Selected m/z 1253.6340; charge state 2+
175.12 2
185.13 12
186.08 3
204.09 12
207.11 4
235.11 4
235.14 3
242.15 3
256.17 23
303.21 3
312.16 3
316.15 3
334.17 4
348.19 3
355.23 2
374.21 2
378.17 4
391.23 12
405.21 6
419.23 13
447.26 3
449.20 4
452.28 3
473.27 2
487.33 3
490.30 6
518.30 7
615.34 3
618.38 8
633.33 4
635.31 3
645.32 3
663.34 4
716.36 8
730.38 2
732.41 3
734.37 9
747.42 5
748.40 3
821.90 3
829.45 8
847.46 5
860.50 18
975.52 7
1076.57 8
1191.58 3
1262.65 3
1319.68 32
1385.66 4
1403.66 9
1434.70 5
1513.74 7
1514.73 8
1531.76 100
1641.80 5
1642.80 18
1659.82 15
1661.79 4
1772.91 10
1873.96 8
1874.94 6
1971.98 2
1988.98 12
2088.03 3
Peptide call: ALAYVDTLQPDGWTDIEMALRK - 99%
Calculated monoisotopic mass: 2505.2574 Da; Intensity explained: 83%; Cleavages seen: 18 of 21; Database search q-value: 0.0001; Source protein: Uncharacterized protein (DPMN_117771, A0A9D4JPL9); Measured neutral mass: 2505.253 Da
Assigned peaks: 185.13 b2, 207.11 int(AY-CO), 235.11 int(AY), 242.15 int(LQ), 256.17 b3, 303.21 y2, 316.15 int(VDT), 334.17 int(AYV), 348.19 int(LAY), 378.17 int(YVD), 391.23 a4, 419.23 b4, 447.26 int(LAYV), 449.20 int(AYVD), 487.33 y4, 490.30 a5, 518.30 b5, 618.38 y5, 633.33 b6, 716.36 b7-H2O, 734.37 b7, 747.42 y6, 821.90 y14-NH3^2, 829.45 b8-H2O, 847.46 b8, 860.50 y7, 975.52 b9, 1076.57 y9, 1262.65 y10, 1319.68 y11, 1434.70 y12, 1513.74 b14-H2O, 1514.73 b14-NH3, 1531.76 b14, 1641.80 y14-H2O, 1642.80 y14-NH3, 1659.82 y14, 1772.91 y15, 1873.96 y16, 1971.98 y17-NH3, 1988.98 y17, 2088.03 y18

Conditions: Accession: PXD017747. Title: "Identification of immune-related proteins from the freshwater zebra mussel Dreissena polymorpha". Material from Dreissena polymorpha was analysed. Digest: trypsin. Which instrument? Q Exactive HF.